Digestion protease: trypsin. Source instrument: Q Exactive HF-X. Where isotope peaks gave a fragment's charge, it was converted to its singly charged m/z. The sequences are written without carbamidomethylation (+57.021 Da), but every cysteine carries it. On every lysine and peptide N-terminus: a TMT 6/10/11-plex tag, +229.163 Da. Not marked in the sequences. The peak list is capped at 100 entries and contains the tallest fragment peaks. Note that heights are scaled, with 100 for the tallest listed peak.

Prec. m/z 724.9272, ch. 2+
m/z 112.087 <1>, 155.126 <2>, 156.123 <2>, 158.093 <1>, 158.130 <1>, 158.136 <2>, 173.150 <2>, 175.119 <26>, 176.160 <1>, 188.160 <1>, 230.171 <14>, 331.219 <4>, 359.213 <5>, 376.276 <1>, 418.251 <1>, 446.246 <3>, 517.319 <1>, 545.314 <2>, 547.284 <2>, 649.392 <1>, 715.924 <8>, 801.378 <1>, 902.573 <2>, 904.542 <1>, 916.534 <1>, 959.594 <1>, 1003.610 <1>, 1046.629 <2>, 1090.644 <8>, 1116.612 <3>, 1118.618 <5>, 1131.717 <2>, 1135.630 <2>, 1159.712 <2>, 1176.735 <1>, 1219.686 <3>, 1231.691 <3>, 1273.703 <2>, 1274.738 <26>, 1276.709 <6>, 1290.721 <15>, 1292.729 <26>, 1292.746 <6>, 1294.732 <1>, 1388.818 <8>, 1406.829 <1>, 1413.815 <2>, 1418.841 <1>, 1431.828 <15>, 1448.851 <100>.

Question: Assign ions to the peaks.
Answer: 175.119 y(1) +R; 547.284 y(5); 904.542 y(6) +K; 1003.610 y(7) +V; 1090.644 y(8) +S; 359.213 b(1) +E; 446.246 b(2) +S; 545.314 b(3) +V; 902.573 b(4) +K; 959.594 b(5) +G; 1046.629 b(6) +S; 1159.712 b(7) +L; 1274.738 b(8) +D; 158.093 y(1)-NH3; 331.219 a(1); 418.251 a(2); 517.319 a(3); 1131.717 a(7); 715.924 precursor-H2O++; 1448.851 precursor; 112.087 imm(R-NH3); 230.171 intact tag

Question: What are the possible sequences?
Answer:
  ESVKGSLDR | confident, 99%